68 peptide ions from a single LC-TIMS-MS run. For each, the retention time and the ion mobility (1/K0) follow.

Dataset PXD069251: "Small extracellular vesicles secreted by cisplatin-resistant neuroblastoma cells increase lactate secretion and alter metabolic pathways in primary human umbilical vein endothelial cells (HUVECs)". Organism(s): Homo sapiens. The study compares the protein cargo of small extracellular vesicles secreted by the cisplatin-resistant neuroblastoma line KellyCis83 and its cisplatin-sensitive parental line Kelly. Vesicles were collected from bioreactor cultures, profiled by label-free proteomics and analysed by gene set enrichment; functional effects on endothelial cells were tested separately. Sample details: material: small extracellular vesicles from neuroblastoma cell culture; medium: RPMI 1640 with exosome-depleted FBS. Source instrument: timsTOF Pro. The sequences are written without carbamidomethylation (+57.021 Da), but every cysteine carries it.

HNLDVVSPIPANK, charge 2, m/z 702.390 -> 1/K0 0.972, RT 22.8 min
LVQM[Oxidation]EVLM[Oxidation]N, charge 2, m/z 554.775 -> 1/K0 0.862, RT 23.4 min
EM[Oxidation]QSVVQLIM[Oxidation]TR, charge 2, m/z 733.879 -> 1/K0 0.993, RT 33.3 min
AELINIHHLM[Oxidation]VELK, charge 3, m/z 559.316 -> 1/K0 0.818, RT 33.3 min
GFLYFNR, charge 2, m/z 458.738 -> 1/K0 0.810, RT 33.3 min
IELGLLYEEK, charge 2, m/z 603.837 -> 1/K0 0.906, RT 38.5 min
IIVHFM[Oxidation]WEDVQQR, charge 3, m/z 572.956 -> 1/K0 0.804, RT 34.3 min
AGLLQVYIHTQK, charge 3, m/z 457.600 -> 1/K0 0.721, RT 29.0 min
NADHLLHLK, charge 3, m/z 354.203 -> 1/K0 0.693, RT 13.9 min
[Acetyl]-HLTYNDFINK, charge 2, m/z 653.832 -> 1/K0 0.948, RT 29.2 min
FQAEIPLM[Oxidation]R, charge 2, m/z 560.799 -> 1/K0 0.866, RT 29.3 min
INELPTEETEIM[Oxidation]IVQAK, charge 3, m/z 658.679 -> 1/K0 0.890, RT 37.0 min
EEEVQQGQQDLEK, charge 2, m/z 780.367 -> 1/K0 0.998, RT 13.7 min
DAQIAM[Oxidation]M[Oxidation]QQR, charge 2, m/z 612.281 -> 1/K0 0.876, RT 10.0 min
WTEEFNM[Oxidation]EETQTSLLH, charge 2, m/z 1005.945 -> 1/K0 1.144, RT 35.4 min
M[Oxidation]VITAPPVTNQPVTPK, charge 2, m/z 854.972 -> 1/K0 1.064, RT 26.6 min
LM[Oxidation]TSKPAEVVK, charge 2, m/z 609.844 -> 1/K0 0.959, RT 11.1 min
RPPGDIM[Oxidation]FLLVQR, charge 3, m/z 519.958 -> 1/K0 0.800, RT 35.6 min
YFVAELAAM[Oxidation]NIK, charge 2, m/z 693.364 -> 1/K0 0.975, RT 36.9 min
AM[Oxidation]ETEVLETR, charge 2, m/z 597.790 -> 1/K0 0.894, RT 16.8 min
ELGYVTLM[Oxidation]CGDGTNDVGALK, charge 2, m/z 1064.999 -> 1/K0 1.166, RT 36.3 min
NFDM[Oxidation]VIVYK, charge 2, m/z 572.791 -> 1/K0 0.894, RT 29.4 min
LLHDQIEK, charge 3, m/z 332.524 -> 1/K0 0.682, RT 11.1 min
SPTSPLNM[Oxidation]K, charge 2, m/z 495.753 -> 1/K0 0.805, RT 12.2 min
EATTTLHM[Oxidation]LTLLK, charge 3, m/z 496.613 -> 1/K0 0.811, RT 30.5 min
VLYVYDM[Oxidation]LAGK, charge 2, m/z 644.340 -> 1/K0 0.956, RT 33.2 min
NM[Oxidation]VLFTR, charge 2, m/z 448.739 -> 1/K0 0.797, RT 19.7 min
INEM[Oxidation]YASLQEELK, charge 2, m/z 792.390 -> 1/K0 1.031, RT 29.9 min
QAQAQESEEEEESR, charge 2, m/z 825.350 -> 1/K0 1.000, RT 9.4 min
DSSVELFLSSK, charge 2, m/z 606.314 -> 1/K0 0.900, RT 36.7 min
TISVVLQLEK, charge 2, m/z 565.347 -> 1/K0 0.877, RT 35.6 min
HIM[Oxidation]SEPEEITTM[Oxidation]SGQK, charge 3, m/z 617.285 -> 1/K0 0.870, RT 13.8 min
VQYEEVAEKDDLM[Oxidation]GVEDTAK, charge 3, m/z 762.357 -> 1/K0 0.891, RT 26.5 min
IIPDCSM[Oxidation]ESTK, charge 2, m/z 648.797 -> 1/K0 0.923, RT 13.1 min
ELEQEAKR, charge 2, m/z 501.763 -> 1/K0 0.840, RT 8.9 min
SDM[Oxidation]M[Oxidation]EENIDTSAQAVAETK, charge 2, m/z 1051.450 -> 1/K0 1.178, RT 22.7 min
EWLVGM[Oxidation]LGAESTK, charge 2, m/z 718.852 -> 1/K0 0.988, RT 36.1 min
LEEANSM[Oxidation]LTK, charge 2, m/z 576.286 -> 1/K0 0.896, RT 12.6 min
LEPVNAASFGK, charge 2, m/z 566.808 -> 1/K0 0.872, RT 24.3 min
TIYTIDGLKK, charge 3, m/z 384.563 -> 1/K0 0.724, RT 21.5 min
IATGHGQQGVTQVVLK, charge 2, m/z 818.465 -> 1/K0 1.063, RT 18.9 min
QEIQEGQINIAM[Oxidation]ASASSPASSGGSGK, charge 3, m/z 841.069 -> 1/K0 1.058, RT 26.1 min
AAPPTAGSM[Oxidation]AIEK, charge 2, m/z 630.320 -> 1/K0 0.908, RT 13.0 min
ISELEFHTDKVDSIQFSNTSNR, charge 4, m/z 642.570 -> 1/K0 0.904, RT 31.1 min
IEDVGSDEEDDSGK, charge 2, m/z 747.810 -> 1/K0 0.965, RT 12.4 min
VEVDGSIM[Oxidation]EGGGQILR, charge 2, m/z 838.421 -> 1/K0 1.037, RT 29.2 min
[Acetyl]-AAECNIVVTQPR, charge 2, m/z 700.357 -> 1/K0 0.999, RT 21.6 min
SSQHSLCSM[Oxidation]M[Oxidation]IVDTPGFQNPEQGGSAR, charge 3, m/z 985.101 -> 1/K0 0.981, RT 26.7 min
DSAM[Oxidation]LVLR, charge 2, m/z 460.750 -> 1/K0 0.798, RT 22.4 min
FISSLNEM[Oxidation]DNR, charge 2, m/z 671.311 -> 1/K0 0.942, RT 19.9 min
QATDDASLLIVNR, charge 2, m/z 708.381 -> 1/K0 0.987, RT 31.0 min
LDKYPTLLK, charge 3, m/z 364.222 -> 1/K0 0.736, RT 22.6 min
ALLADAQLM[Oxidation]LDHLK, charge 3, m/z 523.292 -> 1/K0 0.830, RT 36.6 min
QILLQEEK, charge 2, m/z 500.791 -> 1/K0 0.853, RT 19.1 min
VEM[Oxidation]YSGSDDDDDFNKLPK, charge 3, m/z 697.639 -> 1/K0 0.910, RT 23.5 min
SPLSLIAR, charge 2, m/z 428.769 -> 1/K0 0.793, RT 30.2 min
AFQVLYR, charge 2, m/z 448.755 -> 1/K0 0.774, RT 26.1 min
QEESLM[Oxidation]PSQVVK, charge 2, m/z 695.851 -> 1/K0 0.958, RT 19.9 min
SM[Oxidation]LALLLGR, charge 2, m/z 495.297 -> 1/K0 0.855, RT 37.2 min
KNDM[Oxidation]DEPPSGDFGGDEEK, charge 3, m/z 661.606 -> 1/K0 0.859, RT 14.4 min
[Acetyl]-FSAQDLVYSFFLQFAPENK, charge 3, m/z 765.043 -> 1/K0 0.944, RT 29.6 min
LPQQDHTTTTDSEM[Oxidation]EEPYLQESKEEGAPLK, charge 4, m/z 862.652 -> 1/K0 1.006, RT 23.5 min
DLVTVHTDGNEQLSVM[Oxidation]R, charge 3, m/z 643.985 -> 1/K0 0.834, RT 28.6 min
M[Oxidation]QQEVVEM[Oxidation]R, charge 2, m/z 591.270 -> 1/K0 0.905, RT 10.2 min
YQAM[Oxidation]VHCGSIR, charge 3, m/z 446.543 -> 1/K0 0.775, RT 11.1 min
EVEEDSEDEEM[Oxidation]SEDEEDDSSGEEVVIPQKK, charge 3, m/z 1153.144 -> 1/K0 1.036, RT 22.3 min
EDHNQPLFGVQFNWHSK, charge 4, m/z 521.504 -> 1/K0 0.808, RT 35.4 min
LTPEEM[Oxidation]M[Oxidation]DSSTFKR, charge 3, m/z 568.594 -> 1/K0 0.801, RT 13.6 min